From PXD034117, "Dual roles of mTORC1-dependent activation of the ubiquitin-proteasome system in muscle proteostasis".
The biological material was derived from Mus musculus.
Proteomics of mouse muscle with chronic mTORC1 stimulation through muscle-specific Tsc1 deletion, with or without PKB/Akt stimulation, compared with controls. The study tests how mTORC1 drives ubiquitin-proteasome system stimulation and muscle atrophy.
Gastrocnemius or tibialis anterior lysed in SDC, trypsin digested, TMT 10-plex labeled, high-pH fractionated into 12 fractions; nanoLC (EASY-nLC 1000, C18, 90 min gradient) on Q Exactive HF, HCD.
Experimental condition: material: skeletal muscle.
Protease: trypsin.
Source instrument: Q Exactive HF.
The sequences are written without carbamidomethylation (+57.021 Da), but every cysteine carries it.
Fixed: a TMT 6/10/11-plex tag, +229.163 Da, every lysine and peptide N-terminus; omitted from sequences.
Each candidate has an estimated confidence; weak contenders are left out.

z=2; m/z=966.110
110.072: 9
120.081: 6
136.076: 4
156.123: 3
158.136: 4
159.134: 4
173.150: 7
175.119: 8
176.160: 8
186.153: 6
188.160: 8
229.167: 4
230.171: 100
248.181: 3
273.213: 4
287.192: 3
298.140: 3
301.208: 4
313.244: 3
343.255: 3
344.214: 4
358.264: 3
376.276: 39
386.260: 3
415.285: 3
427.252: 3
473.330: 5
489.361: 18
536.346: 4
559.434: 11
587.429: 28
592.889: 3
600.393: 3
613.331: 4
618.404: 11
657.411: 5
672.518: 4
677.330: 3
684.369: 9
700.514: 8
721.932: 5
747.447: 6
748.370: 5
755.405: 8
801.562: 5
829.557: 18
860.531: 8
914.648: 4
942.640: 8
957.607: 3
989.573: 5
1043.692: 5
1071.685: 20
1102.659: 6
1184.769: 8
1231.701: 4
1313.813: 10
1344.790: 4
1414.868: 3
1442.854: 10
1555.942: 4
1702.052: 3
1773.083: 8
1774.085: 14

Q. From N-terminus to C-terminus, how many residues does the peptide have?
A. 10 residues.

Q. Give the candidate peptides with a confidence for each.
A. KLELELEELK [0.99]

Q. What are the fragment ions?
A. 376.276 y1, 489.361 y2, 618.404 y3, 747.447 y4, 860.531 y5, 989.573 y6, 1102.659 y7, 1231.701 y8, 1344.790 y9, 587.429 b1, 700.514 b2, 829.557 b3, 942.640 b4, 1071.685 b5, 536.346 b5²⁺, 1184.769 b6, 592.889 b6²⁺, 1313.813 b7, 657.411 b7²⁺, 1442.854 b8, 721.932 b8²⁺, 1555.942 b9, 358.264 y1-H2O, 600.393 y3-H2O, 559.434 a1, 672.518 a2, 801.562 a3, 914.648 a4, 1043.692 a5, 1414.868 a8, 230.171 intact tag

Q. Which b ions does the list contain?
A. b1, b2, b3, b4, b5, b6, b7, b8 and b9.

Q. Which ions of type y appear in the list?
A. y1, y2, y3, y4, y5, y6, y7, y8 and y9.